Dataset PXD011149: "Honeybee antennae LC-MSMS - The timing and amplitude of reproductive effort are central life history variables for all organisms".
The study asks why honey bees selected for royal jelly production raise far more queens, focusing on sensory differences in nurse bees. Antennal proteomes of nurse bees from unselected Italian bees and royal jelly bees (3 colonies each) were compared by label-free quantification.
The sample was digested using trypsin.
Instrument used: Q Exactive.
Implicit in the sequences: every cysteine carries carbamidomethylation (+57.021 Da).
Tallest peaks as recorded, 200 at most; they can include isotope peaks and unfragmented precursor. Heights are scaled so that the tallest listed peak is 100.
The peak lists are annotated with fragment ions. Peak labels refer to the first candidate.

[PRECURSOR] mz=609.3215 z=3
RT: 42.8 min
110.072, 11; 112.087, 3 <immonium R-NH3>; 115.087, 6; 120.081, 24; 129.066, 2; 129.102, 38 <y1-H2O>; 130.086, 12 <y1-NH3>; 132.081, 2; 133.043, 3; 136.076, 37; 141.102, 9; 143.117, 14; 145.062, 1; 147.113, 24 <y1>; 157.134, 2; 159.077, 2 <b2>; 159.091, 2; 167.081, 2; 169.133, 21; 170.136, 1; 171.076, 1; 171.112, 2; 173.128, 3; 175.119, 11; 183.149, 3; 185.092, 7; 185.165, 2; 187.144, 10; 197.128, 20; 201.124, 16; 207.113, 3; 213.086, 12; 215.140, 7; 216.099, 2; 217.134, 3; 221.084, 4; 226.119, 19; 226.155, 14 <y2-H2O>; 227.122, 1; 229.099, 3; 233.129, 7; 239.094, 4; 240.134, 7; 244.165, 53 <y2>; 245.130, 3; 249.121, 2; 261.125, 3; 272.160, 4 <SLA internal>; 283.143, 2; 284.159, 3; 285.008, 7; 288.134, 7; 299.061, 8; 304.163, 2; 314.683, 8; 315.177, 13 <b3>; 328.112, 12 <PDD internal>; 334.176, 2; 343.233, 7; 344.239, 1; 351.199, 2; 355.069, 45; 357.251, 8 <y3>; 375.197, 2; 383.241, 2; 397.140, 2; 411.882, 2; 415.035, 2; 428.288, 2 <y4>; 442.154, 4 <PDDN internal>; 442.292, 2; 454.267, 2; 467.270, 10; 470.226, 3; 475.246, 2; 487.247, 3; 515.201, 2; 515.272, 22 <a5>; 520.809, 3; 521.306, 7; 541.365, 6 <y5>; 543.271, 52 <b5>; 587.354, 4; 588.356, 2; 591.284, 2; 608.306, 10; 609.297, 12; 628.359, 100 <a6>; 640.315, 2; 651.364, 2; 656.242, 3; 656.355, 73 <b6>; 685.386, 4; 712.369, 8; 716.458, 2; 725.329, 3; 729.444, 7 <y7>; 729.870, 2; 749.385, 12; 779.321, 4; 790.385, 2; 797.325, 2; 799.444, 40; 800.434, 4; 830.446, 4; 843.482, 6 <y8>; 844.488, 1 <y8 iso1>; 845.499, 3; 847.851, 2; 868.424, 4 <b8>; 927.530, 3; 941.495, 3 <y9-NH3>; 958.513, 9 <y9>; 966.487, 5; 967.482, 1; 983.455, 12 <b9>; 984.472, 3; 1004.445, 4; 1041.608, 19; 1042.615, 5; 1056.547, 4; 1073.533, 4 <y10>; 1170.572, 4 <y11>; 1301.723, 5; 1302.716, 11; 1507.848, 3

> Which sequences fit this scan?
* GTRPMIPDDNTSLALPK - 99%

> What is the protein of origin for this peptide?
Vitellogenin (Vg, Q868N5), residues 1058 to 1074.

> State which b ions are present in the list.
b2, b3, b5, b6, b8 and b9.